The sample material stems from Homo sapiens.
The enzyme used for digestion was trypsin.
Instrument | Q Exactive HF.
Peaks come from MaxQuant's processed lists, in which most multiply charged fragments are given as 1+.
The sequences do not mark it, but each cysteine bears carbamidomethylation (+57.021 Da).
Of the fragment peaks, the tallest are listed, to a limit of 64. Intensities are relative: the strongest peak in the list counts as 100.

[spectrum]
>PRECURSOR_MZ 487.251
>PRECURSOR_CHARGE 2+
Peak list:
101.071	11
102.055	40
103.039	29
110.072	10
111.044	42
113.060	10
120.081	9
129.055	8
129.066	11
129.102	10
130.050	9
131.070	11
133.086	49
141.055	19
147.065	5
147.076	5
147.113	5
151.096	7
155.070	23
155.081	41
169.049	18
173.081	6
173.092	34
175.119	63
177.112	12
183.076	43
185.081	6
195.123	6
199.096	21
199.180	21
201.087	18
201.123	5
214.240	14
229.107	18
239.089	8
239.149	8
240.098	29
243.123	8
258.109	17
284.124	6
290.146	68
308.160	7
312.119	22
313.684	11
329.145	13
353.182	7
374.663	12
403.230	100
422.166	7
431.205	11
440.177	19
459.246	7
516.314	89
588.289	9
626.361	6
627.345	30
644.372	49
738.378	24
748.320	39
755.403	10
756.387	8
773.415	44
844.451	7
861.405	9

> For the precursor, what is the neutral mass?
First m/z − 1.00728, then × 2: 972.487 Da.

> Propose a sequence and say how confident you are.
- EAEQLLDR - secure, 99%

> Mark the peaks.
imm Q (101.071); a1 (102.055); a2 (173.092); y1 (175.119); b2-H2O (183.076); b2 (201.087); int EQ-H2O (240.098); int EQ (258.109); y2 (290.146); b3-H2O (312.119); y5-H2O++ (313.684); int AEQ (329.145); y3 (403.230); b4-H2O (440.177); y4 (516.314); y5-H2O (626.361); y5-NH3 (627.345); y5 (644.372); y6-H2O (755.403); y6-NH3 (756.387); y6 (773.415); y7 (844.451)